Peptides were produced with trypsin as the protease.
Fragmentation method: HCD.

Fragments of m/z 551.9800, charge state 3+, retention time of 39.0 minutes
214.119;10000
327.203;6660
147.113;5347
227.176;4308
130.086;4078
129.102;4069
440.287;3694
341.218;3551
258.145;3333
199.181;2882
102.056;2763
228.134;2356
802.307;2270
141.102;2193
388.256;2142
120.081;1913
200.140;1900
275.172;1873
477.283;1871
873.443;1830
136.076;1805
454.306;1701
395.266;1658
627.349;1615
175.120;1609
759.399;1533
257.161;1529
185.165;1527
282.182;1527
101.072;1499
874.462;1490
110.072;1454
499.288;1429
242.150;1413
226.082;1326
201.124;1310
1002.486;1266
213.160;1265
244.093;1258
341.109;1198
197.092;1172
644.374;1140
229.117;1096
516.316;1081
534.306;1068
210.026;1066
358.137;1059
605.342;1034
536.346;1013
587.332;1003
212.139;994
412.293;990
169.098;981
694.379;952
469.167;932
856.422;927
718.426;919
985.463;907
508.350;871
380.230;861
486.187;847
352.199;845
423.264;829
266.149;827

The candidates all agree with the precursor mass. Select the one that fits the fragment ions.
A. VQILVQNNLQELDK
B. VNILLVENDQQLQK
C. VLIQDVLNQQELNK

VNILLVENDQQLQK (B). b and y ion matches: 4 for A, 11 for B and 5 for C.

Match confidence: 0.99
Peak labels:
101.072 → imm(Q)
102.056 → imm(E)
129.102 → y1-18
130.086 → y1-17
147.113 → y1
185.165 → internal-LV-28
197.092 → b2-17
199.181 → internal-IL-28
200.140 → internal-NI-28
201.124 → internal-VE-28
213.160 → internal-LV
214.119 → b2
226.082 → internal-EN-18
227.176 → internal-IL
228.134 → internal-NI
229.117 → internal-VE
242.150 → internal-QL
244.093 → internal-EN
257.161 → y2-18
258.145 → y2-17
275.172 → y2
327.203 → b3
341.218 → internal-NIL
358.137 → internal-NDQ
388.256 → y3
412.293 → a4
423.264 → b4-17
440.287 → b4
454.306 → internal-NILL
499.288 → y4-17
516.316 → y4
536.346 → b5-17
627.349 → y5-17
644.374 → y5
759.399 → y6
856.422 → y7-17
873.443 → y7
985.463 → y8-17
1002.486 → y8